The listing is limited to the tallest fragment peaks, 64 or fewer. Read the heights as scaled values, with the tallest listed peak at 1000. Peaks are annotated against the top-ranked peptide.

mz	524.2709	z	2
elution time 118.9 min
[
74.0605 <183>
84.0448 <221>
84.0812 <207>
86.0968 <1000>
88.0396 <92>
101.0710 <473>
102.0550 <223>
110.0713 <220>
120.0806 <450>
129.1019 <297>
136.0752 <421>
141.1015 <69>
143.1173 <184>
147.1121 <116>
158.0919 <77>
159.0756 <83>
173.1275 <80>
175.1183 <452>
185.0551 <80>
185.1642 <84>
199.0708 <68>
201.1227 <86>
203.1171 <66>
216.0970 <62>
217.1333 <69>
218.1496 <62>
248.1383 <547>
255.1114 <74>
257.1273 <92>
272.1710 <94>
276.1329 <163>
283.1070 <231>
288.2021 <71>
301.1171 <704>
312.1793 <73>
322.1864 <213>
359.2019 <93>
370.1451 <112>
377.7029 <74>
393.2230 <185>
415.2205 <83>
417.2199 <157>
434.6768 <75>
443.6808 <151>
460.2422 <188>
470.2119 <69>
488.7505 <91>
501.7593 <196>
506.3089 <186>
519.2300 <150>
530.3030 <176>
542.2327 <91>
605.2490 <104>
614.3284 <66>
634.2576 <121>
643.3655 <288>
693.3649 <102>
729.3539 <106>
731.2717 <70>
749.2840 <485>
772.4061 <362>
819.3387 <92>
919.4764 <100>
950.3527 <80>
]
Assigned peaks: y1 = 175.12 | y3 = 393.22 | y4 = 506.31 | y5 = 643.37 | y5 2+ = 322.19 | y6 = 772.41 | y7 = 919.48 | y7 2+ = 460.24 | b2 = 276.13 | b4 = 542.23 | y1-NH3 = 158.09 | y6-H2O 2+ = 377.70 | a1 = 101.07 | a2 = 248.14 | E-H2O immonium = 84.04 | L/I immonium = 86.10 | E immonium = 102.06 | H immonium = 110.07 | F immonium = 120.08
Peptide matches:
1) [+57.0215]-AFEHIFAR, leaning, 80%
Neutral mass: 1046.527 Da

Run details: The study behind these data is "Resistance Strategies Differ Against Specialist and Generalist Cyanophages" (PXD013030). Cleavage enzyme: trypsin. Acquisition details: instrument Q Exactive, fragmentation HCD.